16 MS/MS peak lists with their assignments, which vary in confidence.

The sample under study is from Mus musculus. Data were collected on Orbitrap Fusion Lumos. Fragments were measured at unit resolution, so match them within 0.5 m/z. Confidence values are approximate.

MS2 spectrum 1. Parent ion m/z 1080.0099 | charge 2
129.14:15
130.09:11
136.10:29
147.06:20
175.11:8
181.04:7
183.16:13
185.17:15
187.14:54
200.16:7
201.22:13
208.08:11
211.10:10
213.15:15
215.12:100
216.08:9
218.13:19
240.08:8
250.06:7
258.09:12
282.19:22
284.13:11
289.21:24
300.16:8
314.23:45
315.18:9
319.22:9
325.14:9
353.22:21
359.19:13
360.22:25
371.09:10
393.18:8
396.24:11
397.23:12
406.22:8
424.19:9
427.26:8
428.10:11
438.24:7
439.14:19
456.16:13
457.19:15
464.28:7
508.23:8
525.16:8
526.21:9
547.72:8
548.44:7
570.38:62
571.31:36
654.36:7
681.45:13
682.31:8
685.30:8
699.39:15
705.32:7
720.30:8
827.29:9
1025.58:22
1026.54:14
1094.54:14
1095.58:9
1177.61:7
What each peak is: no ion series assigned
Best candidate: unidentified

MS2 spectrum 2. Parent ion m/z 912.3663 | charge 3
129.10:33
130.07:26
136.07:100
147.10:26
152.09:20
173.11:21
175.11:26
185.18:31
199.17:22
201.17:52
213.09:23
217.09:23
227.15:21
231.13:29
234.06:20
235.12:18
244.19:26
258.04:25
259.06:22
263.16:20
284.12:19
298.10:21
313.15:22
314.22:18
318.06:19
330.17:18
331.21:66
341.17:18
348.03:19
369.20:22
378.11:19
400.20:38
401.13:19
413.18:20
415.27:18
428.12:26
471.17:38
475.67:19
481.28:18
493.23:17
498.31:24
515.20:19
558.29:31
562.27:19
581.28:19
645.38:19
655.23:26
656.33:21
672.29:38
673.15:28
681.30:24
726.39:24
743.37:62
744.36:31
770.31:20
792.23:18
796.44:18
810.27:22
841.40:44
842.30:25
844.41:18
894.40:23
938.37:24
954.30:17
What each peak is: 147.10 -> y1 +K | 234.06 -> y2 +S | 331.21 -> y3 +P | 498.31 -> y4 +S[Phospho] | 656.33 -> y6 +SA | 770.31 -> y7 +N | 841.40 -> y8 +A | 263.16 -> b2 +FD | 378.11 -> b3 +D | 681.30 -> b6 +SDT | 810.27 -> b7 +E | 938.37 -> b8 +Q | 129.10 -> y1-H2O | 400.20 -> y4-H3PO4 | 558.29 -> y6-H3PO4 | 672.29 -> y7-H3PO4 | 842.30 -> y8 iso1
Best candidate: FDDSDTEQIAEEGDDNLANSAS[Phospho]PSK, probability 0.98
Elemental formula: C107H164N29O53P | Precursor mass error: +0.1 ppm

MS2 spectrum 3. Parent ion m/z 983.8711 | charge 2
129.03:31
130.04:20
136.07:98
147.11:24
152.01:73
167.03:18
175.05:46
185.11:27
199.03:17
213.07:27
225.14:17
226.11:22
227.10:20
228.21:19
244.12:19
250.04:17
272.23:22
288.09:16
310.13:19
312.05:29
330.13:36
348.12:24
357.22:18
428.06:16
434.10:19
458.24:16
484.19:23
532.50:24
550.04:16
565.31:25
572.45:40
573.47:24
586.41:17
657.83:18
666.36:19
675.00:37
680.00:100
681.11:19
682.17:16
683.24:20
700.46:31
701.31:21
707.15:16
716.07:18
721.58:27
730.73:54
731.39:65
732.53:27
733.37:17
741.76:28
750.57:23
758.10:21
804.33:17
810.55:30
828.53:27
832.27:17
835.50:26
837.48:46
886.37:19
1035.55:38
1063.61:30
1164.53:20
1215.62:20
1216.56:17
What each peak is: 175.05 -> y1 +R | 458.24 -> y4 +GLL | 572.45 -> y6 +GG | 700.46 -> y7 +Q | 837.48 -> y8 +H | 1063.61 -> y10 +PE | 532.50 -> y10++ | 1164.53 -> y11 +T | 666.36 -> y12++ +S[Phospho] | 357.22 -> b4-H3PO4
Best candidate: S[Phospho]ASET[Phospho]S[Phospho]TPEHQGGGLLR, probability 0.25; S[Phospho]AS[Phospho]ETS[Phospho]TPEHQGGGLLR, probability 0.20; SAS[Phospho]ET[Phospho]S[Phospho]TPEHQGGGLLR, probability 0.10; S[Phospho]AS[Phospho]ETST[Phospho]PEHQGGGLLR, probability 0.10

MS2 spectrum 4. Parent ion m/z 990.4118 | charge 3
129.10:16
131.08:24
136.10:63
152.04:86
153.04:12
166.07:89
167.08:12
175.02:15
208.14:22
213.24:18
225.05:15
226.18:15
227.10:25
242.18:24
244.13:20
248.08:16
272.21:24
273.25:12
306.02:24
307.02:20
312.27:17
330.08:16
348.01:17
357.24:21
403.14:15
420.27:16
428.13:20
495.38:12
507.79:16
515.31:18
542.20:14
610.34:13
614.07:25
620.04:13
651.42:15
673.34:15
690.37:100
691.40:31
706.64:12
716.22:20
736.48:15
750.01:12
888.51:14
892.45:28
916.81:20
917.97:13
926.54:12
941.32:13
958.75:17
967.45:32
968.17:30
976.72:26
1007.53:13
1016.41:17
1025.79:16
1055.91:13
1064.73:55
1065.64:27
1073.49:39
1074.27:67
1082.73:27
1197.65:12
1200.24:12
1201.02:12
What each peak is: 175.02 -> y1 +R | 272.21 -> y2 +P | 690.37 -> y6 | 1016.41 -> y18++ | 1074.27 -> y19++ +D | 242.18 -> b2 +LQ | 357.24 -> b3 +D | 673.34 -> y6-NH3 | 888.51 -> y16-H3PO4++ | 967.45 -> y18-H3PO4++ | 225.05 -> b2-NH3 | 941.32 -> b9-H3PO4 | 691.40 -> y6 iso1
Best candidate: LQDS[Phospho]SDPDTGSEEEVSSRLS[Phospho]PPHSPR, probability 0.40; LQDSS[Phospho]DPDTGSEEEVSSRLS[Phospho]PPHSPR, probability 0.25; LQDS[Phospho]SDPDTGSEEEVS[Phospho]SRLSPPHSPR, probability 0.05; LQDS[Phospho]SDPDTGSEEEVSS[Phospho]RLSPPHSPR, probability 0.05

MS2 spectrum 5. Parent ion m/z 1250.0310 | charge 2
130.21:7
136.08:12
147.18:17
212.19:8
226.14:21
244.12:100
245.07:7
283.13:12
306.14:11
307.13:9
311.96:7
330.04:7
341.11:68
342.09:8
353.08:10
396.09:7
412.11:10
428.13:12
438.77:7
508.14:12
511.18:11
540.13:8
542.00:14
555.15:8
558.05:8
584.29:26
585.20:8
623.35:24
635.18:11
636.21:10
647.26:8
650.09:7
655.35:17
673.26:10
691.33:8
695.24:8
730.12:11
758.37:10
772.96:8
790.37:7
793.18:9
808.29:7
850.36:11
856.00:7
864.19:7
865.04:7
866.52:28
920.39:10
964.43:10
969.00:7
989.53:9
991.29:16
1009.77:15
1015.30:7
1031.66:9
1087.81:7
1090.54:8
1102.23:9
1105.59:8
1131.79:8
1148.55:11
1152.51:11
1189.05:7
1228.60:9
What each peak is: no ion series assigned
Best candidate: unknown

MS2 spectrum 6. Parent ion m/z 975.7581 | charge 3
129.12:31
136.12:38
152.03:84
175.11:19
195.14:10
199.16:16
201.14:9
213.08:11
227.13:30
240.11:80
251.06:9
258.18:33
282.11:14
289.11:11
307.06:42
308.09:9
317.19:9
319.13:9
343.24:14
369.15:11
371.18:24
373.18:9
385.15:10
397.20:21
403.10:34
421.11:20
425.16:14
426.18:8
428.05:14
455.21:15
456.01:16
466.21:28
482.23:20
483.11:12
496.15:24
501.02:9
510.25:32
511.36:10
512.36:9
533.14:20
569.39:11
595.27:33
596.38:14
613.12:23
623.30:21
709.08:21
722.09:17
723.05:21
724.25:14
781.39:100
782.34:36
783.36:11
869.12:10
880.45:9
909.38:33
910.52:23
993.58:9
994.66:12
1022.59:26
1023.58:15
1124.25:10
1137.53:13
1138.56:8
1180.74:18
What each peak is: 175.11 -> y1 +R | 466.21 -> y4 +GSF | 595.27 -> y5 +E | 781.39 -> y7 +GE | 909.38 -> y8 +K | 455.21 -> y8++ | 1022.59 -> y9 +L | 1137.53 -> y10 +D | 569.39 -> y10++ | 258.18 -> b3 +GSI | 371.18 -> b4 +I | 880.45 -> b9 | 993.58 -> b10 +L | 240.11 -> b3-H2O | 343.24 -> a4 | 596.38 -> y5 iso1 | 782.34 -> y7 iso1 | 910.52 -> y8 iso1 | 1138.56 -> y10 iso1
Best candidate: GSIILDSGHLSTAS[Phospho]S[Phospho]SDDLKGEEGSFR, probability 0.10; GSIILDSGHLS[Phospho]TAS[Phospho]SSDDLKGEEGSFR, probability 0.10; GSIILDSGHLSTASS[Phospho]S[Phospho]DDLKGEEGSFR, probability 0.10; GSIILDSGHLS[Phospho]TASS[Phospho]SDDLKGEEGSFR, probability 0.10

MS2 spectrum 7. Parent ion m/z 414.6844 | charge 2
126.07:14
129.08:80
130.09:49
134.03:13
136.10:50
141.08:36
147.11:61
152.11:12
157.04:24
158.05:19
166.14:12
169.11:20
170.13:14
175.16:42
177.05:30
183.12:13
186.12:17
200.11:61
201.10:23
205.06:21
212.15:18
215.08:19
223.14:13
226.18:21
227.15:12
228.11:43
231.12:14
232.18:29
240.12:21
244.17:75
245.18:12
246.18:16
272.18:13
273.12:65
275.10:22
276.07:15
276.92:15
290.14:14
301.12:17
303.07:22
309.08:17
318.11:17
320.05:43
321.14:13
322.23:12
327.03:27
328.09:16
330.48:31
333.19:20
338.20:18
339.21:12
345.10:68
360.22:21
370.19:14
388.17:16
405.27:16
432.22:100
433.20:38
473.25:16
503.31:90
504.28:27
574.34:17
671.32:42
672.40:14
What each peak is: 175.16 -> y1 +R | 232.18 -> y2 +G | 345.10 -> y3 +L | 432.22 -> y4 +S | 503.31 -> y5 +A | 574.34 -> y6 +A | 215.08 -> y2-NH3 | 157.04 -> b2-H3PO4 | 228.11 -> b3-H3PO4 | 433.20 -> y4 iso1 | 504.28 -> y5 iso1
Best candidate: SS[Phospho]AASLGR, probability 0.70; S[Phospho]SAASLGR, probability 0.30

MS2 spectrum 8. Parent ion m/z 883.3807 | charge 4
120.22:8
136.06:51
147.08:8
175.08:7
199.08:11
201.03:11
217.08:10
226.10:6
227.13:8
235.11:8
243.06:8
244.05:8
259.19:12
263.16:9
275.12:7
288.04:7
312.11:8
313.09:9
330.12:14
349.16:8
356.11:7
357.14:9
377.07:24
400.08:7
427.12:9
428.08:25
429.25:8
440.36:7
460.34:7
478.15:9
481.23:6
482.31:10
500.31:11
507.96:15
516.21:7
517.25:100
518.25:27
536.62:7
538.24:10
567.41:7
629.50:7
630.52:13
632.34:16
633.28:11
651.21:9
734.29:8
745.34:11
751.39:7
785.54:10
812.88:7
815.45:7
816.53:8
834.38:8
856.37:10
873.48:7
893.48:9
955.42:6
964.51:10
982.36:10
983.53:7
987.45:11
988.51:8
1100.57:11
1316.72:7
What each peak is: no ion series assigned
Best candidate: unidentified

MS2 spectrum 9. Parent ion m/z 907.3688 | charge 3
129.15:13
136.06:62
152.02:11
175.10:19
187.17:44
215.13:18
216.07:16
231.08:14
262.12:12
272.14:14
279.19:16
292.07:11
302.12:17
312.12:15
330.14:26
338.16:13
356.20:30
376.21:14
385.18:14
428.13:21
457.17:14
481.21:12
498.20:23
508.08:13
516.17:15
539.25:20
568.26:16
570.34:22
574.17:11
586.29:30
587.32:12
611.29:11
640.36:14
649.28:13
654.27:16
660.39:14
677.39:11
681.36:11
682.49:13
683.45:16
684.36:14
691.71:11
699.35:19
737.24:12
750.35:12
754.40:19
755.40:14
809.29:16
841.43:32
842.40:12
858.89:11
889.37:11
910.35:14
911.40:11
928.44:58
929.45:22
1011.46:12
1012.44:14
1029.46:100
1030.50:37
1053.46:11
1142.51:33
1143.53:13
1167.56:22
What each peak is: 175.10 -> y1 +R | 262.12 -> y2 +S | 376.21 -> y3 +N | 539.25 -> y4 +Y | 640.36 -> y5 +T | 754.40 -> y6 +N | 841.43 -> y7 +S | 928.44 -> y8 +S | 1029.46 -> y9 +T | 1142.51 -> y10 +L | 356.20 -> b3 +AFH | 457.17 -> b4 +T | 586.29 -> b5 +E | 699.35 -> b6 +I | 682.49 -> b11++ | 1012.44 -> y9-NH3 | 338.16 -> b3-H2O | 568.26 -> b5-H2O | 681.36 -> b6-H2O | 428.13 -> b8-H3PO4++ | 1011.46 -> y17++ or y9-H2O | 136.06 -> imm Y | 587.32 -> b5 iso1 | 842.40 -> y7 iso1 | 929.45 -> y8 iso1 | 1030.50 -> y9 iso1 | 1143.53 -> y10 iso1
Best candidate: AFHTEIS[Phospho]SS[Phospho]ENNTLTSSNTYNSR, probability 0.30; AFHTEISS[Phospho]S[Phospho]ENNTLTSSNTYNSR, probability 0.30; AFHTEIS[Phospho]S[Phospho]SENNTLTSSNTYNSR, probability 0.15; AFHTEIS[Phospho]SSENNT[Phospho]LTSSNTYNSR, probability 0.10

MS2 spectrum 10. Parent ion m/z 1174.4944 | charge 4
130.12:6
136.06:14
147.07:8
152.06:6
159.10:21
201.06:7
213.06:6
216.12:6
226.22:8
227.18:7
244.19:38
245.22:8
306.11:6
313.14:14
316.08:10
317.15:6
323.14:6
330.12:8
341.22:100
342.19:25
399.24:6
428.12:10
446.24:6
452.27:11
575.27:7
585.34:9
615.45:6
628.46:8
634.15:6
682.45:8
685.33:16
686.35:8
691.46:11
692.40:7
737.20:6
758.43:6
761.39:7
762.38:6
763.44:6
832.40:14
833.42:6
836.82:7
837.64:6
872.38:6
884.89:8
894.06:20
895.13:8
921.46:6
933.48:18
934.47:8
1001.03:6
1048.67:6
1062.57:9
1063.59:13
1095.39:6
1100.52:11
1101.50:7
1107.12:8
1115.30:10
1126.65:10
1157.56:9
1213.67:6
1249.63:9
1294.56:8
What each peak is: no ion series assigned
Best candidate: unknown

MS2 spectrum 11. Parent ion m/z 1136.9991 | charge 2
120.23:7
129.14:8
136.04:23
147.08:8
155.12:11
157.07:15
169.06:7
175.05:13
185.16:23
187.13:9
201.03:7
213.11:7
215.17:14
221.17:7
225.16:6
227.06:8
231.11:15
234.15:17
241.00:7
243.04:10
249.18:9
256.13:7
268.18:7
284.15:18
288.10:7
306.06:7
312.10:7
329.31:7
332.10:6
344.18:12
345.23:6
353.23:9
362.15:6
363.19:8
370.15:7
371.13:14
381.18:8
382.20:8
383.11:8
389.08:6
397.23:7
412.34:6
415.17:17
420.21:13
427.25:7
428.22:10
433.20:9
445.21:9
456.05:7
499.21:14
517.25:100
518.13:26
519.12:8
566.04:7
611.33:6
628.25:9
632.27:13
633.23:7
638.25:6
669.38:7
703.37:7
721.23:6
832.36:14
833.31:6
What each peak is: 147.08 -> y1 +K | 234.15 -> y2 +S | 363.19 -> y3 +E | 420.21 -> y4 +G | 517.25 -> y5 +P | 632.27 -> y6 +D | 832.36 -> y8 +SL | 185.16 -> b2 +AL | 332.10 -> b3 +F | 433.20 -> b4 +T | 129.14 -> y1-H2O | 499.21 -> y5-H2O | 415.17 -> b4-H2O | 157.07 -> a2 | 518.13 -> y5 iso1 | 633.23 -> y6 iso1 | 833.31 -> y8 iso1
Best candidate: ALFTLEDGDS[Phospho]PSQSLDPGESK, probability 0.70; ALFTLEDGDSPS[Phospho]QSLDPGESK, probability 0.25

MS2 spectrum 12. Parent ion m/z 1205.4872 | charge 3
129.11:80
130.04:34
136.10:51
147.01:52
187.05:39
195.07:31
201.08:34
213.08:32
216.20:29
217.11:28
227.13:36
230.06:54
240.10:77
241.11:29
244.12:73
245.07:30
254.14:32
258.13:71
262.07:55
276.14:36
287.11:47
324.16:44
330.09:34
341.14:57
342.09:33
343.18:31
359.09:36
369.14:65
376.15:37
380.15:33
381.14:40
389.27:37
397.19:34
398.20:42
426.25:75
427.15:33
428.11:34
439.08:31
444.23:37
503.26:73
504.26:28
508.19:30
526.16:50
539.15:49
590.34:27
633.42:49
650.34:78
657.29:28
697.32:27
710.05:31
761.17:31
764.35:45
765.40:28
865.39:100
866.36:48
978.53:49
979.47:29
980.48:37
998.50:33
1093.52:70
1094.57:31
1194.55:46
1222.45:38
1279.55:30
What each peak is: 147.01 -> y1 +K | 276.14 -> y2 +E | 389.27 -> y3 +L | 503.26 -> y4 +N | 650.34 -> y5 +F | 764.35 -> y6 +N | 865.39 -> y7 +T | 978.53 -> y8 +I | 1093.52 -> y9 +D | 1194.55 -> y10 +T | 258.13 -> b2 +EQ | 359.09 -> b3 +T | 998.50 -> b9 | 129.11 -> y1-H2O | 240.10 -> b2-H2O | 341.14 -> b3-H2O | 526.16 -> b5-H2O | 657.29 -> b6-H2O | 1222.45 -> b11-H2O | 1279.55 -> b12-H2O | 230.06 -> a2 | 504.26 -> y4 iso1 | 765.40 -> y6 iso1 | 866.36 -> y7 iso1 | 979.47 -> y8 iso1 | 1094.57 -> y9 iso1
Best candidate: EQTGQMADHLEGLS[Phospho]S[Phospho]DDEETSTDITNFNLEK, probability 0.30; EQTGQMADHLEGLS[Phospho]SDDEETS[Phospho]TDITNFNLEK, probability 0.15; EQTGQMADHLEGLS[Phospho]SDDEET[Phospho]STDITNFNLEK, probability 0.10; EQTGQMADHLEGLSS[Phospho]DDEETS[Phospho]TDITNFNLEK, probability 0.10

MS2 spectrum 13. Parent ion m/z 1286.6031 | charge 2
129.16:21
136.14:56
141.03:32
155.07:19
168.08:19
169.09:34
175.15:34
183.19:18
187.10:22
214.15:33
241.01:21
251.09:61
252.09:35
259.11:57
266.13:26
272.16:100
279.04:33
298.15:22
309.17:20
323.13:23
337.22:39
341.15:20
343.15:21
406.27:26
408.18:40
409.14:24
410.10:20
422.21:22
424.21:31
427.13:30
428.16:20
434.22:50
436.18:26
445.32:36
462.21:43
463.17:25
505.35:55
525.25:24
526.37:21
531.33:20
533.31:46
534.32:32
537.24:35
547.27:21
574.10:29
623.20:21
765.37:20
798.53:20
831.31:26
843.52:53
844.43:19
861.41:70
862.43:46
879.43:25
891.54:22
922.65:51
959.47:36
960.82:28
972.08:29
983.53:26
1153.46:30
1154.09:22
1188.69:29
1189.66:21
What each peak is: 175.15 -> y1 +R | 272.16 -> y2 +P | 623.20 -> y5 +PSS[Phospho] | 765.37 -> y7 +AA | 862.43 -> y8 +P | 959.47 -> y9 +P | 972.08 -> y20++ | 169.09 -> b2 +AP | 266.13 -> b3 +P | 323.13 -> b4 +G | 533.31 -> b6 +PL | 798.53 -> b9 +PPA | 341.15 -> y3-H3PO4 | 422.21 -> y3-NH3 | 525.25 -> y5-H3PO4 | 861.41 -> y9-H3PO4 | 141.03 -> a2 | 505.35 -> a6
Best candidate: APPGPLPPAASPGPPAAS[Phospho]PPAAPSS[Phospho]PR, probability 0.60; APPGPLPPAAS[Phospho]PGPPAASPPAAPSS[Phospho]PR, probability 0.30

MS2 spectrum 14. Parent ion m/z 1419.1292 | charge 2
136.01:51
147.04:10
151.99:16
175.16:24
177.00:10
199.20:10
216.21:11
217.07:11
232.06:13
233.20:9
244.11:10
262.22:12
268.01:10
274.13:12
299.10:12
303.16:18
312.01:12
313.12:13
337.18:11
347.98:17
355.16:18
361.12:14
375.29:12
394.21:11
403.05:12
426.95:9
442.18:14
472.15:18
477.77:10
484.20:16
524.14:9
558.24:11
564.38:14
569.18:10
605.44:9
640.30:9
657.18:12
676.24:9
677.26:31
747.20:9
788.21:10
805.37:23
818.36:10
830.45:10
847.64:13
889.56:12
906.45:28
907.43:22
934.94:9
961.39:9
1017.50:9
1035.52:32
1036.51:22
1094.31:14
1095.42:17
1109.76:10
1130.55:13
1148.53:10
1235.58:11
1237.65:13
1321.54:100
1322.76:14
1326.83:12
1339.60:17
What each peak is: no ion series assigned
Best candidate: unknown

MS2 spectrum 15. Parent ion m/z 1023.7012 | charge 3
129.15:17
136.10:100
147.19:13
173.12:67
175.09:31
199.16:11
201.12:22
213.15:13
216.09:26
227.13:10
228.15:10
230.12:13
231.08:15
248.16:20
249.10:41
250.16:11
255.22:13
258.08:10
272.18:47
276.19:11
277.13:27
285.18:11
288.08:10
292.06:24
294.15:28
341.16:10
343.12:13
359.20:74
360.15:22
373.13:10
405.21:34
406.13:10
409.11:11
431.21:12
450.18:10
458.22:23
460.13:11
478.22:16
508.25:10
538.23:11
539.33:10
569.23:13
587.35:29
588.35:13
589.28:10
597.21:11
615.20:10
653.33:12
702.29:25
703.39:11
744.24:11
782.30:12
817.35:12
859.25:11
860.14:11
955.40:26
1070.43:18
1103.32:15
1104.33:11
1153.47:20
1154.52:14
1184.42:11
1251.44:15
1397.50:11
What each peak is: no ion series assigned
Best candidate: no peptide assigned

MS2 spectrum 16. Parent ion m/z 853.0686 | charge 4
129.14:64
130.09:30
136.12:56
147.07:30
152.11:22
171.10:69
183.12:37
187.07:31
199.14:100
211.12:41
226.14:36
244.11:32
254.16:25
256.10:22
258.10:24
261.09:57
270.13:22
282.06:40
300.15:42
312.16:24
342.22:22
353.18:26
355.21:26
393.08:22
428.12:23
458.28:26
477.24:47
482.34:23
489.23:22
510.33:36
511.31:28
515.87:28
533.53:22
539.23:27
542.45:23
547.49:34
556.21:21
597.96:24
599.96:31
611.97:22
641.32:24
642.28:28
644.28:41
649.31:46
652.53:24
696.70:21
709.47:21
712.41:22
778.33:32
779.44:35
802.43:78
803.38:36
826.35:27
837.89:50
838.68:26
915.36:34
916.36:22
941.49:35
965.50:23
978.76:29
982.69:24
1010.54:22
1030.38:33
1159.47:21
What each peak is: 147.07 -> y1 +K | 261.09 -> y2 +N | 477.24 -> y4 +SE | 649.31 -> y6 +GD | 778.33 -> y7 +E | 915.36 -> y8 +H | 458.28 -> y8++ | 1030.38 -> y9 +D | 515.87 -> y9++ | 1159.47 -> y10 +E | 709.47 -> y12++ +EE | 802.43 -> y14++ +GE | 837.89 -> y15++ +A | 199.14 -> b2 +TP | 300.15 -> b3 +T | 510.33 -> b5 +PL | 641.32 -> b6 +M | 712.41 -> b7 +A | 826.35 -> b8 +N | 941.49 -> b9 +D | 129.14 -> y1-H2O | 1010.54 -> b10-H3PO4 | 171.10 -> a2 | 482.34 -> a5 | 916.36 -> y8 iso1
Best candidate: TPTPLMANDS[Phospho]TETS[Phospho]EAGEEEEDHEGDSENK, probability 0.30; TPTPLMANDS[Phospho]TET[Phospho]SEAGEEEEDHEGDSENK, probability 0.20; TPTPLMANDST[Phospho]ETS[Phospho]EAGEEEEDHEGDSENK, probability 0.15; TPTPLMANDSTET[Phospho]S[Phospho]EAGEEEEDHEGDSENK, probability 0.15